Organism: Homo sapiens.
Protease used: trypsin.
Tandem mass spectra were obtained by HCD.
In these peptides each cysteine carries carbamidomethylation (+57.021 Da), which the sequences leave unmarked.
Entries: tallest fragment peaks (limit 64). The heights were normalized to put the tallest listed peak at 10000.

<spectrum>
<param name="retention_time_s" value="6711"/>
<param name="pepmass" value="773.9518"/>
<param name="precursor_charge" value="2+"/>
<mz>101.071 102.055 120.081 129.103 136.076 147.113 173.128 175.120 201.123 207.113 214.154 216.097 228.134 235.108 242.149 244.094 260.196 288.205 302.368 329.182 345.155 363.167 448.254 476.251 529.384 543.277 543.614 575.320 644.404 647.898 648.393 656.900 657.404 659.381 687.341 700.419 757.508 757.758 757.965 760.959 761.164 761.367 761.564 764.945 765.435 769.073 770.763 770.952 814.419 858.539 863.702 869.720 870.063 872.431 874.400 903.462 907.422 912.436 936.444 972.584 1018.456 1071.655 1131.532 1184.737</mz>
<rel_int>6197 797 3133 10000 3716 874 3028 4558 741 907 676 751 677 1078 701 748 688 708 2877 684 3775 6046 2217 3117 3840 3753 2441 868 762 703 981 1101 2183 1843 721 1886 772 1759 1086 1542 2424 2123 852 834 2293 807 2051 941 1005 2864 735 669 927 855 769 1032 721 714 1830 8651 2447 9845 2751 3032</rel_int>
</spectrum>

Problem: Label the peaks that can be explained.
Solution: 175.120 (y1), 288.205 (y2), 529.384 (y4), 644.404 (y5), 858.539 (y7), 972.584 (y8), 1071.655 (y9), 1184.737 (y10), 656.900 (y11(2+)), 700.419 (y12(2+)), 235.108 (b2), 363.167 (b3), 476.251 (b4), 575.320 (b5), 647.898 (y11-H2O(2+)), 648.393 (y11-NH3(2+)), 345.155 (b3-H2O), 207.113 (a2), 448.254 (a4), 764.945 (precursor-H2O(2+)), 765.435 (precursor-NH3(2+)), 214.154 (int QI-CO), 216.097 (int SQ), 242.149 (int QI), 329.182 (int SQI), 101.071 (imm Q), 120.081 (imm F)

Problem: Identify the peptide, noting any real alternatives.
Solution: FSQIVNTLDKLIR, 99%